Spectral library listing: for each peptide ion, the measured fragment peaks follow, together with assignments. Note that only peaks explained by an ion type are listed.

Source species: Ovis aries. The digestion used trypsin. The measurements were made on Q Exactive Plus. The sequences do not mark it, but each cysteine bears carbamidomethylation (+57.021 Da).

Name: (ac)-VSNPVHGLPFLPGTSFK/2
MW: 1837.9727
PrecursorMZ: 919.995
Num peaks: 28
129.102 20 y1-H2O
130.086 9 y1-NH3
142.086 10 b1
147.112 17 y1
195.088 8 int(HG)
202.082 13 int(SN)
294.181 12 y2
308.171 13 int(HGL)
325.150 23 b3-H2O
343.162 33 b3
381.215 13 y3
440.214 23 b4
504.296 10 int(PVHGL)
522.257 10 b5-NH3
539.283 16 b5
618.325 13 y6-H2O
636.334 100 y6
676.343 21 b6
733.363 33 b7
749.422 16 y7
818.449 9 a8
846.446 46 b8
993.539 46 y9
1090.572 17 b10
1106.612 8 y10
1163.652 18 y11
1203.669 18 b11
1300.709 19 b12
Probability: 99%

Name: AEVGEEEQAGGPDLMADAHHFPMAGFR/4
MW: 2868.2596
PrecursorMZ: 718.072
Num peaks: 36
201.087 57 b2
213.087 31 int(PD)
240.098 11 int(EQ-H2O)
241.082 16 int(EE-H2O)
258.109 10 int(EQ)
259.091 10 int(EE)
270.108 28 int(GPD)
286.139 8 int(EVG)
316.113 14 int(GEE)
326.171 8 int(PDL)
327.129 8 int(GGPD)
415.181 9 int(EVGE)
450.246 10 y4
481.737 8 y8++
486.222 8 b5
615.259 9 b6
643.292 14 y11++
678.339 100 y6
678.817 18 y12++
744.332 33 y13++
800.878 20 y14++
825.407 64 y7
858.395 14 y15++
872.363 10 b8
906.916 19 y16++
935.427 11 y17++
935.931 15 y17++ 13C
962.465 63 y8
963.938 28 y18++
964.448 39 y18++ 13C
999.454 19 y19++
1099.523 23 y9
1170.560 22 y10
1285.588 14 y11
1356.630 18 y12
1487.665 10 y13
Probability: 99%